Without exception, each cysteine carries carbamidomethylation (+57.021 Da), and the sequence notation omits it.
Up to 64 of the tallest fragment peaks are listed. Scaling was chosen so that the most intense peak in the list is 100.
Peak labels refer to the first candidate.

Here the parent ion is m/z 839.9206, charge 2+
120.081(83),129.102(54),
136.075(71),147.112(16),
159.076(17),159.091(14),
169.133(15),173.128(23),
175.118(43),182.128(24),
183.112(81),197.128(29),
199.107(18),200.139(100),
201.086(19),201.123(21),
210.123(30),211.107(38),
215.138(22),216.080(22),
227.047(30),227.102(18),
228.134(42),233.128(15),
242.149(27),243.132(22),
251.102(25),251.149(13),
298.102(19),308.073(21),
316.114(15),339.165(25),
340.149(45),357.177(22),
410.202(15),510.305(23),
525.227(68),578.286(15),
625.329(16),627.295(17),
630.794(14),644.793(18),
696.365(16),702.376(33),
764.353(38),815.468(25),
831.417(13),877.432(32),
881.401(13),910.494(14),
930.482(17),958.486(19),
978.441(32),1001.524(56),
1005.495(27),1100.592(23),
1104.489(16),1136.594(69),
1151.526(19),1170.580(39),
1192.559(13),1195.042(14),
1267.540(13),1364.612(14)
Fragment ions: 510.305 y4; 625.329 y5; 696.365 y6; 910.494 y8; 1136.594 y10; 228.134 b2; 357.177 b3; 242.149 y2-H2O; 243.132 y2-NH3; 210.123 b2-H2O; 211.107 b2-NH3; 339.165 b3-H2O; 340.149 b3-NH3; 410.202 b4-H2O; 525.227 b5-H2O; 1151.526 b11-H2O; 644.793 b12-H2O++; 200.139 a2; 831.417 precursor-NH3++; 298.102 EAD-H2O internal; 316.114 EAD internal; 627.295 PETLAD internal
Peptide call: QVEADPETLADHIQI [99%]
PTMs: none
Backbone bonds with an ion: 7 of 14
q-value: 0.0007
Organism: Phaeodactylum tricornutum
Precursor neutral mass: 1677.827 Da
Order taken from the database: Q1-V2, A4-D5, P6-E7, T8-L9, H12-I15

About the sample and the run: Taxon: Phaeodactylum tricornutum. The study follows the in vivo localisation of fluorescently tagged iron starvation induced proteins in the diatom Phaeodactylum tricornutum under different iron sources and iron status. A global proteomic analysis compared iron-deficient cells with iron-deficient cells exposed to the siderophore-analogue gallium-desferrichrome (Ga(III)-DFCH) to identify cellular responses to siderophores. Sample details: material: cells. Proteolysis: trypsin. The measurements were made on Q Exactive Plus.